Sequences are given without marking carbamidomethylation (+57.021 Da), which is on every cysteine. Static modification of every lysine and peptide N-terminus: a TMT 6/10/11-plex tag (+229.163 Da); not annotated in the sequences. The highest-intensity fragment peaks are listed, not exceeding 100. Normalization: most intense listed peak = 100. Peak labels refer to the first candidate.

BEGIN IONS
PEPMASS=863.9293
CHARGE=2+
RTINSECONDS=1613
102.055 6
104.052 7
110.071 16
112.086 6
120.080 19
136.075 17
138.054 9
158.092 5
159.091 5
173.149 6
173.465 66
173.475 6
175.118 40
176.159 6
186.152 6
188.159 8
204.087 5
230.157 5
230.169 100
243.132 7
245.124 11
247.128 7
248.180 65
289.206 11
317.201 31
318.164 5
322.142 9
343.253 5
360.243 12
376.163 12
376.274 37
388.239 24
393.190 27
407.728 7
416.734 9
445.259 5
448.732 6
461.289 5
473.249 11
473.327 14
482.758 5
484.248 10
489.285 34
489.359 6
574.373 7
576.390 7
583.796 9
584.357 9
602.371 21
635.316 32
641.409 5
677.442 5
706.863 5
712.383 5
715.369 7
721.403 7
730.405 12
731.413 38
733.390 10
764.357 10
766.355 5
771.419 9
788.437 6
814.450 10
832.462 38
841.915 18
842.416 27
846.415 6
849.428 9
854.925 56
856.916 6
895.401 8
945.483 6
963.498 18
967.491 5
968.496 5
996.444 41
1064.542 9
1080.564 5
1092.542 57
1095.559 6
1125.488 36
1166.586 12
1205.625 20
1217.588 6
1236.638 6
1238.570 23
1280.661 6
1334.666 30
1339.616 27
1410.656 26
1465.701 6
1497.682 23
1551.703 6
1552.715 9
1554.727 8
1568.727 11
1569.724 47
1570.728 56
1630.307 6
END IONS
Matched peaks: {"y1 +R": 175.12, "y3 +MS": 393.19, "y5 +LE": 635.32, "y6 +E": 764.36, "y7 +M": 895.40, "y8 +T": 996.44, "y9 +E": 1125.49, "y10 +I": 1238.57, "y11 +T": 1339.62, "y12 +A": 1410.66, "b1 +S": 317.20, "b2 +A": 388.24, "b3 +T": 489.29, "b4 +I": 602.37, "b5 +E": 731.41, "b6 +T": 832.46, "b7 +M": 963.50, "b8 +E": 1092.54, "b9 +L": 1205.63, "b10 +E": 1334.67, "b11 +M": 1465.70, "y1-NH3": 158.09, "y2-NH3": 245.12, "y3-NH3": 376.16, "b4-H2O": 584.36, "b6-H2O": 814.45, "b7-H2O": 945.48, "a1": 289.21, "a2": 360.24, "a3": 461.29, "a4": 574.37, "a8": 1064.54, "p-H2O^2": 854.93, "int(IE)": 243.13, "imm E": 102.06, "imm M": 104.05, "imm R-NH3": 112.09, "cleaved tag": 230.17}
Peptide: SATIETMELEMSR (prob. 99%)
Calculated monoisotopic mass: 1725.8480 Da | Mass error: -2.3 ppm | Cleavages seen: 12 of 12 | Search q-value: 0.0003 | Source protein: M protein repeat protein (CTHT_0066770, G0SGL6) | Location: 273-285 | Neutral mass: 1725.844 Da

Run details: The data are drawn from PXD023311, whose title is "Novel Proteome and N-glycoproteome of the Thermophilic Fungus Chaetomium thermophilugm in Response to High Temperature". The sample analysed here came from Thermochaetoides thermophila. Peptides were generated by digestion with trypsin. Instrument: Q Exactive Plus (fragmentation by HCD).